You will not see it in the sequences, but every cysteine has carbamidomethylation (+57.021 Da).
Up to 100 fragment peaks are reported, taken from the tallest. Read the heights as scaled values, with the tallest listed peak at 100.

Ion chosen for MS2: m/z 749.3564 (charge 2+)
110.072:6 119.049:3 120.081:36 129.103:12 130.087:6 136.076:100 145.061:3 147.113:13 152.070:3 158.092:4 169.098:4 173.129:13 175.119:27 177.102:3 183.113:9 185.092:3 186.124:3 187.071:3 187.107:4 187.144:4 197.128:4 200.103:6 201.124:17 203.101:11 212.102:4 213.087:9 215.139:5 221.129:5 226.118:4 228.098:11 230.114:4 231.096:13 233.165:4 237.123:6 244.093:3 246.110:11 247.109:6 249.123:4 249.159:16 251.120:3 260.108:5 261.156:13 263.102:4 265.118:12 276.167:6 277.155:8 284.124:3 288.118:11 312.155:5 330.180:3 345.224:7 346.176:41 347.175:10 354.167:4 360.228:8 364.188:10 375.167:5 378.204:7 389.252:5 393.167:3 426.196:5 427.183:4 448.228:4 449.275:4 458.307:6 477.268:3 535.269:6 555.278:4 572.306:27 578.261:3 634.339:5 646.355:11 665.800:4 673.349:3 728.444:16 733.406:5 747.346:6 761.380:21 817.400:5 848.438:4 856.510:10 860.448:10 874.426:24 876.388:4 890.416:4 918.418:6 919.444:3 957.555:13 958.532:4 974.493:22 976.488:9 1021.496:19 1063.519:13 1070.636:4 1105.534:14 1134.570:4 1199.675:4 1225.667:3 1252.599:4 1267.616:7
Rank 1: SGTFMNVDQELTR (near certain, 99%)
Mods: none
Formula: C62H100N18O23S
Calculated monoisotopic mass: 1496.6929 Da
Share of listed intensity explained: 21%
Cleavages seen: 10 of 12
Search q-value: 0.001
Species: Caenorhabditis elegans
Precursor neutral mass: 1496.698 Da
Order not fixed by the main ion series: S1-G2, Q9-E10
Peak assignments: immonium F at 120.081 | b2 at 145.061 | y1-NH3 at 158.092 | y1 at 175.119 | b3-H2O at 228.098 | b3 at 246.110 | y2 at 276.167 | b4-H2O at 375.167 | y3 at 389.252 | y5 at 646.355 | y6 at 761.380 | y7 at 860.448 | y8 at 974.493 | y9 at 1105.534 | y10 at 1252.599

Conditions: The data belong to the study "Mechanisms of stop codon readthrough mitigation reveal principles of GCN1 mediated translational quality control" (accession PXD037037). Species listed for the study: Caenorhabditis elegans and Homo sapiens. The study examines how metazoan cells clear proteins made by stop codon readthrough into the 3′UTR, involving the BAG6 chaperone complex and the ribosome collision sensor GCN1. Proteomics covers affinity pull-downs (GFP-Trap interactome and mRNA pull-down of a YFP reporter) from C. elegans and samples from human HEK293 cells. Cleaved with trypsin. Instrument = Q Exactive HF; fragmentation = HCD.